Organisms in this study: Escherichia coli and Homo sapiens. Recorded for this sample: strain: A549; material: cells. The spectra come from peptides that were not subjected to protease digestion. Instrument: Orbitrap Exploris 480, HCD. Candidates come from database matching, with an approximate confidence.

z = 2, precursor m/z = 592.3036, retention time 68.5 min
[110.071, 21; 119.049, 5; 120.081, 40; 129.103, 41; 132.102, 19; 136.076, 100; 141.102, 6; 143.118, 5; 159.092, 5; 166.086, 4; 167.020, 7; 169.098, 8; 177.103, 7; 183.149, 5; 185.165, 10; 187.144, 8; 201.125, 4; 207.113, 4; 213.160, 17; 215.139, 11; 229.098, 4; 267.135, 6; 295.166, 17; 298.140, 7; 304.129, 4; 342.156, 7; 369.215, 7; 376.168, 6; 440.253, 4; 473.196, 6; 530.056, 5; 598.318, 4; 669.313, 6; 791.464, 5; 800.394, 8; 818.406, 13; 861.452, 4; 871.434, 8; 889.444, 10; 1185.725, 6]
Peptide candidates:
* APSLATGYGAYL (confidence 99%)
Modified residues: none; Chemical formula: C55H82N12O17; Monoisotopic mass: 1182.5921 Da; Share of listed intensity explained: 46%; Backbone bonds with an ion: 7 of 11; From protein: Proteasome subunit beta type-4 (PSMB4, P28070); Measured neutral mass: 1182.593 Da; Order not fixed by the main ion series: A1-P2, S3-L4, T6-G7, Y8-G9
Fragment matches: y1 132.102 | imm. Y 136.076 | a2 141.102 | b2 169.098 | internal-SL 201.125 | y2 295.166 | b4 369.215 | b5 440.253 | b7 598.318 | b9-H2O 800.394 | b9 818.406 | a10 861.452 | b10-H2O 871.434 | b10 889.444